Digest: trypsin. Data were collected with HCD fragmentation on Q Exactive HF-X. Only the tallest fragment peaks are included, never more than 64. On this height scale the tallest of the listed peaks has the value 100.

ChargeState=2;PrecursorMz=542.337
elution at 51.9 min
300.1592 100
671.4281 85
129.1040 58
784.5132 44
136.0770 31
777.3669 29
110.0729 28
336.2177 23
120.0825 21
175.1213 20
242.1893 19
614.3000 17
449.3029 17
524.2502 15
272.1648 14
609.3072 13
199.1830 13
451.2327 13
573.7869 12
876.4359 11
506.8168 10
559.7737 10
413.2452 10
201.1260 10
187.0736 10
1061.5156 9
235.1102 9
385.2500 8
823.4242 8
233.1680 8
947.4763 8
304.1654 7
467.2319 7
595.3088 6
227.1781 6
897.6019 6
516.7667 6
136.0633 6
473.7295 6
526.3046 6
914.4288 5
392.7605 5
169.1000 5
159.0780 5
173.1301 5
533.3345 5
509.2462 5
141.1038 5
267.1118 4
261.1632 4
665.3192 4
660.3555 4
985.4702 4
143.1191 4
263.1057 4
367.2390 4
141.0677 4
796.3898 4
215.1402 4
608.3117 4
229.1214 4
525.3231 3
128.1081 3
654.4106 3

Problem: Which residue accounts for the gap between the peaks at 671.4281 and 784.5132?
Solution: Delta = 113.0851; match: leucine or isoleucine (L/I) (residue mass 113.0841).

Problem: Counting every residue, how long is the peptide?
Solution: The peptide has 10 residues.

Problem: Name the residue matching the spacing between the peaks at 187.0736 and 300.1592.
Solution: The spacing of 113.0856 matches leucine or isoleucine (L/I), whose residue mass is 113.0841.

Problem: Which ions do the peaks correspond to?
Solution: 175.12 = y(1)+, 671.43 = y(6)+, 336.22 = y(6)++, 784.51 = y(7)+, 392.76 = y(7)++, 897.60 = y(8)+, 449.30 = y(8)++, 506.82 = y(9)++, 187.07 = b(2)+, 300.16 = b(3)+, 413.25 = b(4)+, 525.32 = y(5)-H2O+, 526.30 = y(5)-NH3+, 159.08 = a(2)+, 385.25 = a(4)+, 533.33 = precursor-H2O++, 141.10 = int. PA-CO, 169.10 = int. PA, 173.13 = int. LS-CO, 199.18 = int. II-CO, 201.13 = int. LS, 227.18 = int. II, 229.12 = int. DI, 242.19 = int. IK, 272.16 = int. ALS

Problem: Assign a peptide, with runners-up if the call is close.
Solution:
- ADIIKPALSR, probability 99%

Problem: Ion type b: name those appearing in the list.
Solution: b2, b3 and b4.

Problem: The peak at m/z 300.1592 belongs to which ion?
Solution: The signal at m/z 300.1592 is annotated b(3)+: the first 3 residues (ADI), charge 1+.

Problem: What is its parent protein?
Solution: ATP-dependent Clp protease ATP-binding subunit (KII88_08540, A0AB35G192, Leuconostoc gelidum), residues 224 to 233; number of other genes with the same peptide: 3.

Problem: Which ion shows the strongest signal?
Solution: m/z 300.1592 is labelled b(3)+, which refers to the first 3 residues (ADI), charge 1+.